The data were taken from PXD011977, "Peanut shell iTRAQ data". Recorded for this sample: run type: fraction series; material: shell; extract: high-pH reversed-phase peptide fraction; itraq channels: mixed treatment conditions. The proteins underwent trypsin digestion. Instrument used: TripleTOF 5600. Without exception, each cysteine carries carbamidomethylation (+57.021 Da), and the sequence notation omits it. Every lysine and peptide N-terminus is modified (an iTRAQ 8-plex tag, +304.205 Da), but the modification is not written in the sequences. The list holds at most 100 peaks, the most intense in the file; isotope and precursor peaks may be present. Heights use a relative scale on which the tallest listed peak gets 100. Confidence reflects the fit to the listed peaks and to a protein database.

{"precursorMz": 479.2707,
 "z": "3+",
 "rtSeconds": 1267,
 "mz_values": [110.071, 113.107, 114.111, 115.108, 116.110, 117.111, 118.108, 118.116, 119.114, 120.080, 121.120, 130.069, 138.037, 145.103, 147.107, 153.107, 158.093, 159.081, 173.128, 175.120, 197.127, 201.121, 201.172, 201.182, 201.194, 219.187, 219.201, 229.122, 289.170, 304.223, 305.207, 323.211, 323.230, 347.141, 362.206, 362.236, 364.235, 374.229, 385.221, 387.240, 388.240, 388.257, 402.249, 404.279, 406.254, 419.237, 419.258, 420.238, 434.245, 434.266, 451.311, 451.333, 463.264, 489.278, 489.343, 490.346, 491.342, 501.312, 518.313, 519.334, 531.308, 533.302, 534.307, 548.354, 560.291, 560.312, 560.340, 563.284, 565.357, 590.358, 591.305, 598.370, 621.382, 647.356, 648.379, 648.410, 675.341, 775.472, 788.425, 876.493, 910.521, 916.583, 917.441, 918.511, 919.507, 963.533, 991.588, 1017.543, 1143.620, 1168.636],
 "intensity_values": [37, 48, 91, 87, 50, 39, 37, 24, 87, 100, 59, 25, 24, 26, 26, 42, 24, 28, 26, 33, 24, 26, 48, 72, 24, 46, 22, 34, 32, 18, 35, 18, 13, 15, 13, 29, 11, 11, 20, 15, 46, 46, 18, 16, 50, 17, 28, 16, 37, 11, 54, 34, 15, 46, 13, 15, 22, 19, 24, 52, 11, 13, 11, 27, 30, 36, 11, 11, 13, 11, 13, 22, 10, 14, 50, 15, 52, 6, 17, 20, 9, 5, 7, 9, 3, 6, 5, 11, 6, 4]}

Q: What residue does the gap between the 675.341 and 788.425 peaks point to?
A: They sit 113.084 apart, and that matches leucine or isoleucine (L/I) (residue mass 113.084).

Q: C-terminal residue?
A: R, that is, arginine.

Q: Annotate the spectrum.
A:
  113.107 tag reporter
  114.111 tag reporter
  115.108 tag reporter
  116.110 tag reporter
  117.111 tag reporter
  118.108 tag reporter
  118.116 tag reporter
  119.114 tag reporter
  121.120 tag reporter
  158.093 y1-NH3+
  175.120 y1+
  289.170 y3+
  305.207 intact tag
  385.221 y4-NH3+
  402.249 y4+
  406.254 b1+
  489.278 y5+
  491.342 a2+
  501.312 b2-H2O+
  519.334 b2+
  560.312 y6+
  648.379 b3+
  675.341 y7+
  788.425 y8+
  876.493 b5+
  917.441 y9+

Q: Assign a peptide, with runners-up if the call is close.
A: TIELDASLGGR
Match confidence: 99%

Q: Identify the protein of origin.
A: HP domain-containing protein (Ahy_A06g026783, A0A445CLM5), residues 70 to 80; it is shared, with other genes numbering 1.

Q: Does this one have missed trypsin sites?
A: No.